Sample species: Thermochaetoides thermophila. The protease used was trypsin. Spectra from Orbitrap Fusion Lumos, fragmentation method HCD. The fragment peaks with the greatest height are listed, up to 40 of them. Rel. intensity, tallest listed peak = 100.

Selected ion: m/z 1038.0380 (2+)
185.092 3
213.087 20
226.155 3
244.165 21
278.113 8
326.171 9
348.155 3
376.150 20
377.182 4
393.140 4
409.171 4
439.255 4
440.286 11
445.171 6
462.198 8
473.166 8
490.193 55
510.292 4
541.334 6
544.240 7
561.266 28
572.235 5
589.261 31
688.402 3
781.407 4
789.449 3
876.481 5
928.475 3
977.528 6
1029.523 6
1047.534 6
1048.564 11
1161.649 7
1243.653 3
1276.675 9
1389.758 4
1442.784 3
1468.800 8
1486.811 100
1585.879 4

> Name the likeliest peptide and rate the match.
PDYNVPIDIATSTFTPVPK
Posterior probability: 0.99

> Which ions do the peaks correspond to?
y14 1486.811, b4 490.193, b5 589.261, a5 561.266, y2 244.165, b2 213.087, b3 376.150, y4 440.286, y10 1048.564, y12 1276.675, internal PID 326.171, internal YN 278.113, y14-H2O 1468.800, a4 462.198, b4-NH3 473.166, y11 1161.649, p-NH3^2 1029.523, y9 977.528, y5 541.334, b5-NH3 572.235, y8 876.481, internal DYN 393.140, internal PIDIA 510.292, internal PIDI 439.255, y13 1389.758, y15 1585.879, internal YNV 377.182, a2 185.092, y6 688.402, a3 348.155, y7 789.449, y2-H2O 226.155

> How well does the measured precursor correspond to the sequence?
m/z (calc) = 1038.0384; error = -0.4 ppm.

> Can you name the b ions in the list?
b2, b3, b4 and b5.